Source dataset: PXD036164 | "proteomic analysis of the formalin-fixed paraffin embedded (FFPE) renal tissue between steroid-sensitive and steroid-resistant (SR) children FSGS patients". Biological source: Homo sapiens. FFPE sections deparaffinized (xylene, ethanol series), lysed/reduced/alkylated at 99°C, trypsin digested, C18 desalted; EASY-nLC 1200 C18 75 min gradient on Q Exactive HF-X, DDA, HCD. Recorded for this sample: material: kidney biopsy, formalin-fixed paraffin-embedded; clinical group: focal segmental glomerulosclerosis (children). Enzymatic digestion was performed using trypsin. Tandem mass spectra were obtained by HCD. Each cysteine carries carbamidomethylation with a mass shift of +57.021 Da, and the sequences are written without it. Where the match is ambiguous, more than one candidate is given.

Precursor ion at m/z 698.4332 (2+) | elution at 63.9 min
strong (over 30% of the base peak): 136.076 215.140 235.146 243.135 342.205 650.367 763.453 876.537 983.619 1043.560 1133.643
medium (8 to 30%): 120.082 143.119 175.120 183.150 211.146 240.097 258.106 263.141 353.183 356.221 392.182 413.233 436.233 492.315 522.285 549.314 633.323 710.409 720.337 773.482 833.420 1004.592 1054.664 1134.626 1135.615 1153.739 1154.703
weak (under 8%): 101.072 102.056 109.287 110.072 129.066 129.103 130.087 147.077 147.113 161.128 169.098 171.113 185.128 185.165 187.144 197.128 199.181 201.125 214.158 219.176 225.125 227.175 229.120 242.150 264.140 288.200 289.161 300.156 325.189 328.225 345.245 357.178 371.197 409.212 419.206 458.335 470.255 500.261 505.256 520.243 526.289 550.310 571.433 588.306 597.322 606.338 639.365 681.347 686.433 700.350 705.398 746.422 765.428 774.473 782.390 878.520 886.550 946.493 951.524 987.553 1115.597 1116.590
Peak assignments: none made
Potential peptides: unknown
Neutral mass: 1394.852 Da